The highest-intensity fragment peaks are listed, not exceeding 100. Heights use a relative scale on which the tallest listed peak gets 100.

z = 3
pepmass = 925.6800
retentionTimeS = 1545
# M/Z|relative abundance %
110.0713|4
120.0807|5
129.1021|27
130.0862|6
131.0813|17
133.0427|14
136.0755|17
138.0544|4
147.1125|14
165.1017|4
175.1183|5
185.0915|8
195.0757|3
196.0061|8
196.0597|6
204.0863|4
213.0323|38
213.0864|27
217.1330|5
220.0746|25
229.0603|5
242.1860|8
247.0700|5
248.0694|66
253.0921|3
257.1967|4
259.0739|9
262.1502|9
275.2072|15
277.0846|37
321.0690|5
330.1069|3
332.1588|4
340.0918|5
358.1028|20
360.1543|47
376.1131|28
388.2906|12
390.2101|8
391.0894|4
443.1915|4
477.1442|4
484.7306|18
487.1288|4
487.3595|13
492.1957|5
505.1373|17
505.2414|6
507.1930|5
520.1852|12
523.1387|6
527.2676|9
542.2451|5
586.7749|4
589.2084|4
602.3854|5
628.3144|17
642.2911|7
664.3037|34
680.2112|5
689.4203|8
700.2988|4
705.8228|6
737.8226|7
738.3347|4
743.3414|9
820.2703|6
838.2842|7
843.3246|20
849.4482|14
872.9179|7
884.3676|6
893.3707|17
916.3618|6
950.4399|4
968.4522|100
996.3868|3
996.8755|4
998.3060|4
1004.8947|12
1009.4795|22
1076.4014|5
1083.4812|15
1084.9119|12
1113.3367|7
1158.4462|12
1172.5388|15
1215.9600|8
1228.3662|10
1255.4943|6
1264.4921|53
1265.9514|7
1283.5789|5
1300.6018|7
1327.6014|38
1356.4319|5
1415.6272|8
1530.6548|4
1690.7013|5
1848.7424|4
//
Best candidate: SC[+57.0215]PDFC[+57.0215]C[+57.0215]GTC[+57.0215]DDQYC[+57.0215]C[+57.0215]SDVLKK - secure, 99%
Modifications: carbamidomethylation on C2, carbamidomethylation on C6, carbamidomethylation on C7, carbamidomethylation on C10, carbamidomethylation on C15 and carbamidomethylation on C16
Elemental formula: C109H167N31O42S6
Calculated mass: 2774.0209 Da
Explained intensity: 43%
Bonds covered: 18 of 21
Species: Homo sapiens
Observed mass: 2774.018 Da
Order taken from the database: S1-C2, G8-C10
Assignments:
- 120.0807: immonium F
- 129.1021: y1-H2O
- 130.0862: y1-NH3
- 133.0427: immonium C(cam)
- 136.0755: immonium Y
- 147.1125: y1
- 220.0746: a2
- 248.0694: b2
- 257.1967: y2-H2O
- 275.2072: y2
- 360.1543: int(PDF)
- 388.2906: y3
- 391.0894: int(C[+57.0215]DD)
- 487.3595: y4
- 505.2414: y8^2+
- 520.1852: int(C[+57.0215]PDF)
- 586.7749: y9^2+
- 589.2084: b5-H2O
- 602.3854: y5
- 642.2911: y10-NH3^2+
- 680.2112: int(PDFC[+57.0215]C[+57.0215])
- 689.4203: y6
- 843.3246: y20^3+
- 849.4482: y7
- 916.3618: y15-NH3^2+
- 996.3868: y16-NH3^2+
- 1004.8947: y16^2+
- 1009.4795: y8
- 1076.4014: y17-NH3^2+
- 1084.9119: y17^2+
- 1158.4462: y18^2+
- 1172.5388: y9
- 1215.9600: y19^2+
- 1264.4921: y20^2+
- 1283.5789: y10-NH3
- 1300.6018: y10
- 1415.6272: y11
- 1530.6548: y12
- 1848.7424: y15

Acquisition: Species sampled: Homo sapiens. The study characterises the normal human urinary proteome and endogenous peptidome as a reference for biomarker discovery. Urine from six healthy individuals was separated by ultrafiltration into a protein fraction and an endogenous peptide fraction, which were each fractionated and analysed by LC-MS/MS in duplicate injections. Recorded for this sample: material: urine; clinical group: healthy; extract: protein fraction (ultrafiltration retentate, digested); fraction: fraction 6; method: LC-MS/MS, Q Exactive. Fragmentation: HCD.